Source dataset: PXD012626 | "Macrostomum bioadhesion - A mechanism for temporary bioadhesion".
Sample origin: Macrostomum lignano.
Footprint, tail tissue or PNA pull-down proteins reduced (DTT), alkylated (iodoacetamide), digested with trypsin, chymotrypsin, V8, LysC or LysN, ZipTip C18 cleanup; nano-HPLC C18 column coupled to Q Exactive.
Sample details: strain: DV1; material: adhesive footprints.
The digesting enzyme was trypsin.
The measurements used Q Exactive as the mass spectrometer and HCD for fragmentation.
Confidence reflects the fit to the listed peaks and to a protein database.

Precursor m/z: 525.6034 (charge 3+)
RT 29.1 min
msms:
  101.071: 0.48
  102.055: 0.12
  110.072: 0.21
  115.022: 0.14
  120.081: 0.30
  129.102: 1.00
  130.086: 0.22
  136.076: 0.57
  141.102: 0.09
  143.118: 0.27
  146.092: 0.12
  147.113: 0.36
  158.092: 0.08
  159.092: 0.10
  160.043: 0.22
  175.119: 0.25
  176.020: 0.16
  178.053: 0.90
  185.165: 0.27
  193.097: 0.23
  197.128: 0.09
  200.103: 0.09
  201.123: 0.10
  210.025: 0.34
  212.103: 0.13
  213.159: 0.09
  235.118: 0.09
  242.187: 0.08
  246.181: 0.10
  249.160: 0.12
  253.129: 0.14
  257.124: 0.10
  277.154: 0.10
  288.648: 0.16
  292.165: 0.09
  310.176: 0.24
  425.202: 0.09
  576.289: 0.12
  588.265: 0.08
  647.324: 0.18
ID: VPH(cam)NAAVQIYDYK [45%] / (cam)-VPHNAAVQIYDYK [25%]
Positional isomers that this scan does not fully resolve.
Measured neutral mass: 1573.788 Da
Marked peaks (first sequence):
- Imm-Q, 101.07
- Imm-H, 110.07
- y1-H2O, 129.10
- y1-NH3, 130.09
- Imm-Y, 136.08
- y1, 147.11
- b2, 197.13
- b4(2+), 253.13
- int NAA, 257.12
- b5(2+), 288.65
- y2-H2O, 292.17
- y2, 310.18
- y3, 425.20
- b5, 576.29
- y4, 588.27
- b6, 647.32